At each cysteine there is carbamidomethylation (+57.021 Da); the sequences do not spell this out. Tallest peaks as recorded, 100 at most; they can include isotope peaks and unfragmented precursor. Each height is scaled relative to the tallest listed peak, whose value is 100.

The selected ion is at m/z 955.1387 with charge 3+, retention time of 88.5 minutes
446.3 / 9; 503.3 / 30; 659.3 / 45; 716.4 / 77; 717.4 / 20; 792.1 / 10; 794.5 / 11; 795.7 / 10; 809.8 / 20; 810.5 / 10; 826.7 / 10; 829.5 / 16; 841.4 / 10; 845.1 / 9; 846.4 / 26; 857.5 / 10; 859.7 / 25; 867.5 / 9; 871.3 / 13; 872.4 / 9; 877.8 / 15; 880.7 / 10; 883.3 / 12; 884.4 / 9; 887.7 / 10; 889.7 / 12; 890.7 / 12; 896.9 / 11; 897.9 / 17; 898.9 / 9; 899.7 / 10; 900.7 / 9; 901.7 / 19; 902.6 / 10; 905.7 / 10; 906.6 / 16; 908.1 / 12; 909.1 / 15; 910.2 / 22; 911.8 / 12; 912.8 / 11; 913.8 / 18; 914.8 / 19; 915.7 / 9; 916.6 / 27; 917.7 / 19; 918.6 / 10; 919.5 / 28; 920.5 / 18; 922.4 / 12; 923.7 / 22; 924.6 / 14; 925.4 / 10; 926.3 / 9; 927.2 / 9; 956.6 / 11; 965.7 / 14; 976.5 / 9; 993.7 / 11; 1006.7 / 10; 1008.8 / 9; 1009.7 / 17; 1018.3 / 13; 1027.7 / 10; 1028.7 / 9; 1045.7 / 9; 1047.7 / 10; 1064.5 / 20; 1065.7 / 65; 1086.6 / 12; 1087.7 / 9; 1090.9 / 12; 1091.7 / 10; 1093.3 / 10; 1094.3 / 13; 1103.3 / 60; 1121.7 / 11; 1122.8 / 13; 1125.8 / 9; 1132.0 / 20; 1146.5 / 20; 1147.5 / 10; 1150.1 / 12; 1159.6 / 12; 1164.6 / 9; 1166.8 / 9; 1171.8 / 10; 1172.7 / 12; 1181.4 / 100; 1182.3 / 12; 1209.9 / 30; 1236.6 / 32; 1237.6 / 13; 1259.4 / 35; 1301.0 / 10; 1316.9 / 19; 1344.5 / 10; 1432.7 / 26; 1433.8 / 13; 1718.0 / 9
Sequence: TPEYNQIFAGDPVWVTESLGGVGVDGR (99%)
Theoretical neutral mass: 2862.3824 Da; Backbone bonds with an ion: 14 of 26; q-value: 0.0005; Residues the ladder does not order: T1-I7, F8-A9, G10-D11, P12-V13, W14-V15, G21-V22, G26-R27
Fragment annotation:
446.3	y4
503.3	y5
659.3	y7
716.4	y8
717.4	y8 isotope
829.5	y9
846.4	b7
859.7	b15^2+
910.2	b16^2+
916.6	y10
917.7	y10 isotope
976.5	b8-NH3
1009.7	y20^2+
1045.7	y11
1064.5	b9
1065.7	b19-H2O^2+
1103.3	b20^2+
1146.5	y12
1147.5	y12 isotope
1181.4	b22^2+
1209.9	b23^2+
1236.6	b11
1237.6	b11 isotope
1259.4	b24^2+
1316.9	b25^2+
1432.7	b13
1433.8	b13 isotope

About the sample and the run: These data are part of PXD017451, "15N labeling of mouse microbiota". Experimental condition: organism: Mus musculus gut microbiota; material: stool; treatment: 15N-labelled diet; mixture: labelled sample plus unlabelled day 0 reference. The protease here was trypsin. These are CID spectra acquired on LTQ Orbitrap Elite. Fragment masses are of low resolution, good to about 0.5 m/z.